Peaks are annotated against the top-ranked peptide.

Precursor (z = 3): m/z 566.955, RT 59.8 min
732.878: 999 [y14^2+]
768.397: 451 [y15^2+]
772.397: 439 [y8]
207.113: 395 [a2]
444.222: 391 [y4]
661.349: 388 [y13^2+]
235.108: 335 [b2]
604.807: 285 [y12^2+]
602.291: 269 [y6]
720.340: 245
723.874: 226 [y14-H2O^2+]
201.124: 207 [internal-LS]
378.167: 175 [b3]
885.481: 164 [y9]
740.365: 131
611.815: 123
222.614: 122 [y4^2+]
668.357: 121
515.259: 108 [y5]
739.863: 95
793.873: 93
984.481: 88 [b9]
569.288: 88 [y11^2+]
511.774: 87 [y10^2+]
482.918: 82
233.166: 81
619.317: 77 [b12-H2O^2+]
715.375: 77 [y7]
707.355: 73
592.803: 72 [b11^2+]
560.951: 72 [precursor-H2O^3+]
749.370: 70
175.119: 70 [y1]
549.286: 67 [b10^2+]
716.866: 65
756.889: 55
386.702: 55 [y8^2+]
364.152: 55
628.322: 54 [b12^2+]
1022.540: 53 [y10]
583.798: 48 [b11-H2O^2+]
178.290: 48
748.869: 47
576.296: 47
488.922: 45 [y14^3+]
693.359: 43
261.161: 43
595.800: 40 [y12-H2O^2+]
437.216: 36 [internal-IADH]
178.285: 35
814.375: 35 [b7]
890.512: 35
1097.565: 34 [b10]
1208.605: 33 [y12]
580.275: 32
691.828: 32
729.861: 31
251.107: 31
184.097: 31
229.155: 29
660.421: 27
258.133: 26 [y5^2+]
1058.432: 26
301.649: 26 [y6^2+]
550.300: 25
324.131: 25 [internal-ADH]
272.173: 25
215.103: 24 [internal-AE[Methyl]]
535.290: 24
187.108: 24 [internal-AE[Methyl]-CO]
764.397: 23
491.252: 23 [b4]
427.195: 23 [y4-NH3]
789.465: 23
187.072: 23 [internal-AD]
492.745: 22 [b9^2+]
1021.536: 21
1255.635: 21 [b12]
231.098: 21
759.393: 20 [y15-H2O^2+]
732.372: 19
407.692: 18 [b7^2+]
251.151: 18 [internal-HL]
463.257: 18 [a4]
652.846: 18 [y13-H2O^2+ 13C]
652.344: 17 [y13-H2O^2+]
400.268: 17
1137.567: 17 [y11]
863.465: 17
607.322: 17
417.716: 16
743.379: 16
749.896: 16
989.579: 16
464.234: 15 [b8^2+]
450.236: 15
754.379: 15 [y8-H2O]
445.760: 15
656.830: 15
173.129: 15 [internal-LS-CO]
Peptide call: YAE[Methyl]IADHLGLSAPGDR (prob. 90%)
Calculated monoisotopic mass: 1697.8373 Da; Backbone bonds with an ion: 13 of 15; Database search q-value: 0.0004; Protein match: Bifunctional aldehyde-alcohol dehydrogenase AdhE (adhE, P0A9Q8); Protein positions: 775-790; Precursor neutral mass: 1697.843 Da; Order not shown by the fragments: P13-D15

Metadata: The sample derives from Escherichia coli. Conditions of this sample: fraction: peptide SEC fraction 10. For digestion, trypsin was used. The measurements used Orbitrap Fusion Lumos as the mass spectrometer and HCD for fragmentation.